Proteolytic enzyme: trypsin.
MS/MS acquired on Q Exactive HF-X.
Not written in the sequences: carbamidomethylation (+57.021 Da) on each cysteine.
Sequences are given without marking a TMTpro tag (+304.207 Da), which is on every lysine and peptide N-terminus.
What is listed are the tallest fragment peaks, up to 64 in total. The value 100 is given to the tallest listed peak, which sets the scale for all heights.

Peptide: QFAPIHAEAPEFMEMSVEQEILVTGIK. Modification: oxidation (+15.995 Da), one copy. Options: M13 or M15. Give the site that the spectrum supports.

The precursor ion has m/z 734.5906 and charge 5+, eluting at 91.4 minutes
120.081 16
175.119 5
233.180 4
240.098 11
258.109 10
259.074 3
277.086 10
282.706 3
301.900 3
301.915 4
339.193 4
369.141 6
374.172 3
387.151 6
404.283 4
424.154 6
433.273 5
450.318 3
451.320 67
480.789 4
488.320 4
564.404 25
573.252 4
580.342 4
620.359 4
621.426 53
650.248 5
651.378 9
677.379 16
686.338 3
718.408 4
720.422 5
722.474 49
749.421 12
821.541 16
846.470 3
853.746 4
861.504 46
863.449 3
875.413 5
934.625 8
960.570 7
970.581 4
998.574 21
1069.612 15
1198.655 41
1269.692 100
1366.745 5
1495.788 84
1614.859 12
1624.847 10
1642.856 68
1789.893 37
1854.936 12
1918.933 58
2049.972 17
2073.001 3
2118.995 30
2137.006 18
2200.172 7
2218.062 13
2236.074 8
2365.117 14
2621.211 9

The residue carrying it is M13: QFAPIHAEAPEFM[Oxidation]EMSVEQEILVTGIK. b13 at 1789.893 and b14 at 1918.933 will fit M13 but will not fit M15.

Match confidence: 85%
Alternatives: QFAPIHAEAPEFMEM[Oxidation]SVEQEILVTGIK, probability 15%
Peak labels, taking the likeliest candidate: {"1269.692": "b9", "1495.788": "b11", "1642.856": "b12", "451.320": "y1", "1918.933": "b14", "621.426": "y3", "722.474": "y4", "1198.655": "b8", "1789.893": "b13", "2118.995": "b16-18", "564.404": "y2", "998.574": "b6", "2137.006": "b16", "2049.972": "b15", "821.541": "y5", "120.081": "F immonium", "1069.612": "b7", "2365.117": "b18", "2218.062": "b17-18", "1614.859": "a12", "1854.936": "b14-64", "240.098": "int. EQ-18", "258.109": "int. EQ", "1624.847": "b12-18", "277.086": "int. M[Oxidation]E", "651.378": "b3", "934.625": "y6", "2236.074": "b17", "387.151": "int. EQE", "369.141": "int. EQE-18", "424.154": "int. EFM[Oxidation]", "1366.745": "b10", "433.273": "b1", "650.248": "int. PEFM[Oxidation]E", "580.342": "b2", "970.581": "a6", "2073.001": "b16-64", "282.706": "y2^2+", "374.172": "int. PEF", "259.074": "int. M[Oxidation]E-18"}